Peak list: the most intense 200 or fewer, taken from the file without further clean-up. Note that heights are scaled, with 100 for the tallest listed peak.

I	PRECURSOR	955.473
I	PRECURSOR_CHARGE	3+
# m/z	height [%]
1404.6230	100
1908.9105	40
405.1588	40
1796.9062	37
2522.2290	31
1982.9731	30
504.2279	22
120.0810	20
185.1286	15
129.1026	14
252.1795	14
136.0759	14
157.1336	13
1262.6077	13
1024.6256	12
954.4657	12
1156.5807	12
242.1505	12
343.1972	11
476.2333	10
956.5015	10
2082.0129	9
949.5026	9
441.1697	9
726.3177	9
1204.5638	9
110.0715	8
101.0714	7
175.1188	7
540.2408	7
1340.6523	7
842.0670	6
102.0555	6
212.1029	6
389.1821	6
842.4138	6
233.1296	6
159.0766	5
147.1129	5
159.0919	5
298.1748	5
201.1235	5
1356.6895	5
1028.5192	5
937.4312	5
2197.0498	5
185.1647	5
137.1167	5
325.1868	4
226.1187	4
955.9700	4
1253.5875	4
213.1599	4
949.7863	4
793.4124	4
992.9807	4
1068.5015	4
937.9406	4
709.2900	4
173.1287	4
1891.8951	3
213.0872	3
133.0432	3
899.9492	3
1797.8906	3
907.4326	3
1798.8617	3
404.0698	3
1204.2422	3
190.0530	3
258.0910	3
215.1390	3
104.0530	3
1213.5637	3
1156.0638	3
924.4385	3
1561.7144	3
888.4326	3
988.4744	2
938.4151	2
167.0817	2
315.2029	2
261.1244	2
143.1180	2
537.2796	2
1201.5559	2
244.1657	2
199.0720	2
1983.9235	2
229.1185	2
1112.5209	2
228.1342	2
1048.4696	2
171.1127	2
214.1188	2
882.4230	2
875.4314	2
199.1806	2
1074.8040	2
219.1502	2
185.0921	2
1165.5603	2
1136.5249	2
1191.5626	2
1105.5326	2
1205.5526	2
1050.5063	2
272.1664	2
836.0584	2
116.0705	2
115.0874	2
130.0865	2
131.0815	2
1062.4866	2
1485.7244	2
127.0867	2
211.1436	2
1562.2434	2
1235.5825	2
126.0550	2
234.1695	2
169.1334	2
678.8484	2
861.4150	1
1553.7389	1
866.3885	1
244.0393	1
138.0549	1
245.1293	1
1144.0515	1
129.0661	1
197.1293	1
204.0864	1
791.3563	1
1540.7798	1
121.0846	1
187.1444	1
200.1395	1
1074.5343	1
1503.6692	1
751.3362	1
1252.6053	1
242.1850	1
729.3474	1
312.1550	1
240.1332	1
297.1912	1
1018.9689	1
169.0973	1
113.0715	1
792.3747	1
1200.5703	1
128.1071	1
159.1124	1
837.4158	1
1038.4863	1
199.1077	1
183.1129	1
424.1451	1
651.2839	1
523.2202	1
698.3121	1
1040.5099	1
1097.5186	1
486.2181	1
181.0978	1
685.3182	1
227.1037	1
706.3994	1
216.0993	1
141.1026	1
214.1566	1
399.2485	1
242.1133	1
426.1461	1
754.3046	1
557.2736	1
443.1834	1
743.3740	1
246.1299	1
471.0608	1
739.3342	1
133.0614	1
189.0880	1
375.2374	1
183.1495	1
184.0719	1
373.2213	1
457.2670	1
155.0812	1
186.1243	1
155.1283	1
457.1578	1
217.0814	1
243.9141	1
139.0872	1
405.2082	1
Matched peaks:
101.0714  imm Q
102.0555  imm E
120.0810  imm F
121.0846  imm F isotope
136.0759  imm Y
137.1167  y1-H2O
155.1283  y1
157.1336  a2
159.0919  imm W
185.1286  b2
214.1566  a3
234.1695  y2-H2O
242.1505  b3
252.1795  y2
312.1550  internal PDV
315.2029  a4
325.1868  b4-H2O
343.1972  b4
399.2485  y3
441.1697  internal PNND
457.2670  y7++
540.2408  internal PNNDV
678.8484  y11++
726.3177  internal PNNDVW
743.3740  y12++
882.4230  b9
949.7863  p-NH3+++
1028.5192  y8
1040.5099  a10
1050.5063  b10-H2O
1068.5015  b10
1156.0638  y19++
1156.5807  y9
1165.5603  b11
1204.5638  y20-NH3++
1252.6053  y21-H2O++
1340.6523  y23++
1356.6895  y11
1485.7244  y12
1796.9062  y15
1982.9731  y16
2082.0129  y17
2197.0498  y18
2522.2290  y21
Candidates, best first:
  ALGTPNNDVWPDVESLQDYK(+8.01)NTFPK(+8.01): 99%
PTMs: a heavy SILAC label on K20 and a heavy SILAC label on K25 | Calculated mass: 2863.3999 Da | Backbone bonds with an ion: 17 of 24 | Measured neutral mass: 2863.397 Da

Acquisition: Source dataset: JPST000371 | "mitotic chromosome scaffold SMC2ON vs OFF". Derived from Gallus gallus. Mitotic chromosome scaffolds isolated from SILAC-labelled cells with SMC2 on or off, mixed, digested and analysed by LC-MS/MS with HCD on an LTQ Orbitrap Velos. Sample details: material: mitotic chromosome scaffold; silac mix: SMC2 on versus SMC2 off. Enzyme: trypsin. MS instrument: LTQ Orbitrap Velos.